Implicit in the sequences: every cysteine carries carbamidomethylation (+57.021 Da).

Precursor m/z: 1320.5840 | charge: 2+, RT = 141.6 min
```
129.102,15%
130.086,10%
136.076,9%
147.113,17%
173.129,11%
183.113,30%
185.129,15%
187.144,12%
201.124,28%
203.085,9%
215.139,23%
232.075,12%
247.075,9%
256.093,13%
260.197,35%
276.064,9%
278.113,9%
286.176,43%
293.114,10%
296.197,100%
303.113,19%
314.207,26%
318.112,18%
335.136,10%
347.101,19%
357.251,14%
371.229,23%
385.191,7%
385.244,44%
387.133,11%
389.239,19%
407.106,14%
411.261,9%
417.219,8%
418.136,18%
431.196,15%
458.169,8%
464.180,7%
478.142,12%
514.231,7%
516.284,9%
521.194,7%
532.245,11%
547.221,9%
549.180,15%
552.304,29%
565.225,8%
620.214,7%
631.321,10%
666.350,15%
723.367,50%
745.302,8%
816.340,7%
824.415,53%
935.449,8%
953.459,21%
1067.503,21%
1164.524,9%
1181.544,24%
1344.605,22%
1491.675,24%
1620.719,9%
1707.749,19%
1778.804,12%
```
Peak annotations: 147.113 (y1 +K), 260.197 (y2 +L), 389.239 (y3 +E), 552.304 (y4 +Y), 666.350 (y5 +N), 723.367 (y6 +G), 824.415 (y7 +T), 953.459 (y8 +E), 1067.503 (y9 +N), 1181.544 (y10 +N), 1344.605 (y11 +Y), 1491.675 (y12 +F), 1620.719 (y13 +E), 1707.749 (y14 +S), 201.124 (b2 +VT), 314.207 (b3 +L), 385.244 (b4 +A), 516.284 (b5 +M), 129.102 (y1-H2O), 130.086 (y1-NH3), 371.229 (y3-H2O), 935.449 (y8-H2O), 1164.524 (y10-NH3), 183.113 (b2-H2O), 296.197 (b3-H2O), 173.129 (a2), 357.251 (a4), 185.129 (int. LA), 187.144 (int. TL-CO), 203.085 (int. AM), 215.139 (int. TL), 232.075 (int. CA), 247.075 (int. MD), 276.064 (int. DC), 278.113 (int. YN), 286.176 (int. TLA), 293.114 (int. YE), 303.113 (int. CAA), 318.112 (int. AMD), 335.136 (int. GNY), 347.101 (int. DCA), 407.106 (int. MDC), 417.219 (int. TLAM), 418.136 (int. DCAA), 431.196 (int. LAMD), 464.180 (int. GNYE), 478.142 (int. AMDC), 136.076 (immonium Y)
Match: VTLAMDCAASEFYNNETGNYELK (confident)
Mods: only the fixed ones
Formula: C113H170N28O41S2
Share of listed intensity explained: 87%
Bond coverage: 18 of 22
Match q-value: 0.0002
Source protein: Enolase (eno, B4EUF7)
Precursor neutral mass: 2639.153 Da

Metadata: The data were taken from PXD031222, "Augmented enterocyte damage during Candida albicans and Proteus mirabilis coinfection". The study covers Candida albicans and Proteus mirabilis HI4320. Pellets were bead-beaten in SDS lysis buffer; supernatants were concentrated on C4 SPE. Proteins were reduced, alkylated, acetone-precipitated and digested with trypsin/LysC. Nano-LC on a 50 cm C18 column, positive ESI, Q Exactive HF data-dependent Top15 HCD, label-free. The sample: strain: HI4320; medium: KBM cell culture medium; treatment: none (unconditioned medium); time: 5 h. The peptides result from digestion with trypsin. Source instrument: Q Exactive HF.